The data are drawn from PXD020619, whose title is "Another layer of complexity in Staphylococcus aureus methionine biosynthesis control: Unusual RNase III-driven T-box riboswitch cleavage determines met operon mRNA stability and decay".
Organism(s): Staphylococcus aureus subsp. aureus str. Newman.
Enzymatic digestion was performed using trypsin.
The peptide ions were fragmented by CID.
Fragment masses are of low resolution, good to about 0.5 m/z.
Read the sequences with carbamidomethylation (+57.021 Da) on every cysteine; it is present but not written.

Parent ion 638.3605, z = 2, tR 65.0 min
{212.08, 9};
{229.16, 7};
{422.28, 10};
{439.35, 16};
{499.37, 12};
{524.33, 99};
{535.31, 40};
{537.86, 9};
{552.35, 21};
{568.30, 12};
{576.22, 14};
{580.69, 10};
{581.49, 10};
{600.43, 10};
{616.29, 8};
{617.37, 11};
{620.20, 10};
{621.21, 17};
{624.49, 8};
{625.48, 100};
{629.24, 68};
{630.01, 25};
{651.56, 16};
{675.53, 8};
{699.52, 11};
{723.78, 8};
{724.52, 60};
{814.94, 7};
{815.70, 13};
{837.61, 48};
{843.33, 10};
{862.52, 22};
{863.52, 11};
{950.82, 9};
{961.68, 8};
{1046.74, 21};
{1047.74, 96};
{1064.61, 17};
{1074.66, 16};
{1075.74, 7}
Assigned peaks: 625.48 -> y7; 524.33 -> y11²⁺ or a5; 1047.74 -> y11; 629.24 -> precursor-H2O²⁺; 724.52 -> y8; 837.61 -> y9; 535.31 -> b5-NH3; 552.35 -> b5; 1046.74 -> b11-H2O; 1064.61 -> b11; 651.56 -> b6; 439.35 -> b4 or y5; 568.30 -> y6; 422.28 -> b4-NH3; 212.08 -> b2-NH3; 950.82 -> y10; 229.16 -> b2
Rank 1: NNPILVGEAGVGK(+8) (confidence 0.99)
Modified residues: a heavy SILAC label on K13; Error: -0.7 ppm; Intensity explained: 71%; Source protein: ATP-dependent Clp protease ATP-binding subunit ClpL (clpL, Q99R88); Neutral mass: 1274.706 Da; Order not shown by the fragments: E8-V11, G12-K13